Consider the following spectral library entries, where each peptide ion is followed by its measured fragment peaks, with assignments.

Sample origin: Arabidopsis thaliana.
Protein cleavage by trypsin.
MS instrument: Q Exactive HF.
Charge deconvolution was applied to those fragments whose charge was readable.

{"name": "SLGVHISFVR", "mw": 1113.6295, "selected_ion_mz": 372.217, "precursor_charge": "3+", "peak_list": [[86.10, 33, "immonium L/I"], [87.06, 5], [110.07, 26, "immonium H"], [120.08, 5, "immonium F"], [128.11, 4], [129.10, 12], [157.13, 5], [173.13, 100, "a2"], [175.12, 10, "y1"], [185.13, 4], [201.12, 8, "b2"], [223.16, 9, "internal-HI-CO"], [251.15, 7, "internal-HI"], [276.14, 11], [294.16, 24, "internal-GVH"], [356.07, 5], [359.24, 3], [407.24, 4, "internal-LGVH"], [421.25, 3, "y3"], [445.28, 3], [485.25, 7, "internal-HISF"], [508.29, 42, "y4"], [535.18, 6], [558.37, 4], [621.37, 38, "y5"], [758.43, 90, "y6"], [879.48, 13], [905.37, 3], [914.52, 41, "y8"], [974.39, 5], [986.39, 4], [1000.40, 4], [1004.40, 35], [1018.41, 10], [1027.61, 6, "y9"], [1030.41, 29], [1048.42, 90], [1051.40, 4], [1094.41, 5], [1112.42, 7]]}
Estimated confidence: high

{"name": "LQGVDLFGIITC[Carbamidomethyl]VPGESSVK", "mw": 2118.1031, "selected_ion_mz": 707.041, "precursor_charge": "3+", "peak_list": [[225.12, 2, "b2-NH3"], [232.11, 3], [242.15, 6, "b2"], [262.09, 5, "internal-TC[Carbamidomethyl]"], [266.15, 2], [270.14, 3], [284.12, 3, "internal-PGE"], [299.17, 2, "b3"], [361.15, 2, "internal-TC[Carbamidomethyl]V"], [371.16, 2, "internal-PGES"], [420.24, 4, "y4"], [433.21, 2, "internal-DLFG"], [440.18, 2], [496.24, 2, "b5-NH3"], [528.81, 3], [539.25, 4], [546.29, 2], [557.25, 2, "internal-PGESSV"], [606.31, 5, "y6"], [608.33, 2], [626.35, 3, "b6"], [685.36, 3, "y7-H2O"], [702.38, 3], [703.36, 100, "y7"], [773.42, 4, "b7"], [802.43, 15, "y8"], [812.43, 2, "b8-H2O"], [813.42, 2, "b8-NH3"], [815.47, 2], [830.44, 21, "b8"], [915.53, 2, "a9"], [925.52, 2, "b9-H2O"], [926.51, 2, "b9-NH3"], [943.53, 22, "b9"], [962.46, 15, "y9"], [1056.61, 3, "b10"], [1063.51, 25, "y10"], [1063.52, 2], [1176.59, 9, "y11"], [1208.67, 2]]}
Estimated confidence: high

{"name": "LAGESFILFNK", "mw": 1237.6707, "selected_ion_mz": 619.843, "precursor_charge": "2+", "peak_list": [[86.10, 85, "immonium L/I"], [110.07, 5], [120.08, 16, "immonium F"], [127.09, 6], [129.10, 12, "y1-H2O"], [136.08, 33], [147.11, 7, "y1"], [155.08, 16], [157.13, 48, "a2"], [159.09, 5], [175.12, 13], [185.13, 40, "b2"], [187.07, 6, "internal-GE"], [199.18, 6, "internal-IL-CO"], [201.12, 7], [202.08, 5], [227.18, 7, "internal-IL"], [242.15, 11, "b3"], [261.16, 15, "y2"], [279.13, 7], [302.15, 40], [343.20, 5], [373.22, 21], [378.17, 6], [401.22, 5], [408.22, 18, "y3"], [521.31, 18, "y4"], [591.31, 15], [605.26, 6], [634.40, 7, "y5"], [647.33, 7], [690.38, 8], [716.37, 5], [718.34, 8], [762.35, 9], [781.46, 8, "y6"], [839.46, 100], [868.49, 18, "y7"], [1054.56, 36, "y9"], [1125.59, 18, "y10"]]}
Estimated confidence: high

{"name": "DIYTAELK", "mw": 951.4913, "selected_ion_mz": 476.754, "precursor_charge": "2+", "peak_list": [[70.07, 9], [72.08, 9], [74.06, 2, "immonium T"], [84.08, 6, "immonium K-NH3"], [86.10, 54, "immonium L/I"], [88.04, 4, "a1"], [102.06, 3, "immonium E"], [110.07, 7], [120.08, 19], [129.10, 12, "y1-H2O"], [130.09, 4, "y1-NH3"], [134.04, 6], [136.08, 21, "immonium Y"], [141.10, 3], [147.11, 8, "y1"], [156.10, 3], [166.06, 9], [173.13, 2], [175.12, 6], [183.11, 4], [187.14, 3], [199.18, 6], [201.12, 100, "a2"], [215.14, 3], [229.12, 16, "b2"], [251.15, 3], [260.20, 8, "y2"], [262.12, 3], [265.12, 3, "internal-YT"], [279.14, 3], [460.28, 5, "y4"], [465.20, 4, "internal-YTAE"], [467.27, 6], [467.76, 3], [561.32, 13, "y5"], [602.36, 3], [663.34, 3], [673.40, 6], [724.39, 34, "y6"], [727.34, 3]]}
Estimated confidence: high

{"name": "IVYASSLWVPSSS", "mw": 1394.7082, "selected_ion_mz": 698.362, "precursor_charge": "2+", "peak_list": [[120.08, 15], [136.08, 18, "immonium Y"], [157.10, 9, "internal-PS-CO"], [159.09, 11, "immonium W"], [167.08, 7, "internal-PS-H2O"], [175.07, 17, "y2-H2O"], [175.12, 4], [185.09, 29, "internal-PS"], [185.16, 20, "a2"], [193.08, 13, "y2"], [207.11, 8, "internal-YA-CO"], [213.16, 15, "b2"], [235.11, 7, "internal-YA"], [244.09, 5], [254.11, 14, "internal-PSS-H2O"], [272.12, 9, "internal-PSS"], [280.11, 8, "y3"], [284.16, 5, "internal-VPS"], [341.14, 6], [359.15, 9, "y4-H2O"], [376.23, 4, "b3"], [377.17, 100, "y4"], [398.17, 4], [472.29, 5], [476.23, 13, "y5"], [585.30, 5], [603.31, 7, "b6-H2O"], [621.33, 6, "b6"], [672.40, 4], [708.33, 4], [716.40, 10, "b7-H2O"], [734.41, 4, "b7"], [755.39, 4], [807.40, 9], [884.43, 4], [920.49, 9, "b8"], [1019.55, 4, "b9"], [1718.78, 5], [1863.75, 4], [1945.91, 5]]}
Estimated confidence: high